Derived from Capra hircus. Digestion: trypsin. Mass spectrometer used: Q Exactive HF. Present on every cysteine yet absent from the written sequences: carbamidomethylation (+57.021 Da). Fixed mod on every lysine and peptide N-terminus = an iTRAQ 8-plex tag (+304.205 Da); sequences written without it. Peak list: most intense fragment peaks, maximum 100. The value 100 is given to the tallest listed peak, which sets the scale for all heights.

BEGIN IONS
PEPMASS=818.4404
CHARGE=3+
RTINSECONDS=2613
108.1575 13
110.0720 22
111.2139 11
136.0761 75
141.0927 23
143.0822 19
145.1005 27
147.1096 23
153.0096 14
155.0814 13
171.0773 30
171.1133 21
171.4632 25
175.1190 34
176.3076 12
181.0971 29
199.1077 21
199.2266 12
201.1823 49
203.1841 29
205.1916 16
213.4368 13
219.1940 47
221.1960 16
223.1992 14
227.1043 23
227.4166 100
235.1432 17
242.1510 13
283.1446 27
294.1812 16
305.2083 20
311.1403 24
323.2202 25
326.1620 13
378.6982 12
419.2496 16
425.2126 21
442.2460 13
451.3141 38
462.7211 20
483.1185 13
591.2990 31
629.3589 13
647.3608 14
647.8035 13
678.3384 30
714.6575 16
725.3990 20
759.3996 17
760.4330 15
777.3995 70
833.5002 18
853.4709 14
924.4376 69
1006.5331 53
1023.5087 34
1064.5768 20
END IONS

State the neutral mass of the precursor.
Evaluating 3 × (m/z − 1.00728) gives 2452.299 Da.

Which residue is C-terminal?
K = lysine.

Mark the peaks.
451.3141 = y_1 +K | 1006.5331 = y_6 | 419.2496 = b_1 +N | 591.2990 = b_3 +GD | 678.3384 = b_4 +S | 777.3995 = b_5 +V | 924.4376 = b_6 +M(+15.99) | 1023.5087 = b_7 +V | 759.3996 = b_5-H2O

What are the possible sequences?
1) NGDSVM(+15.99)VLPTIPEEEAK: 0.99

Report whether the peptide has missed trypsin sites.
Missed sites: 0.

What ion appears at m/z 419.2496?
The peak at m/z 419.2496 is assigned to b_1, which represents the first residue (N), charge 1+.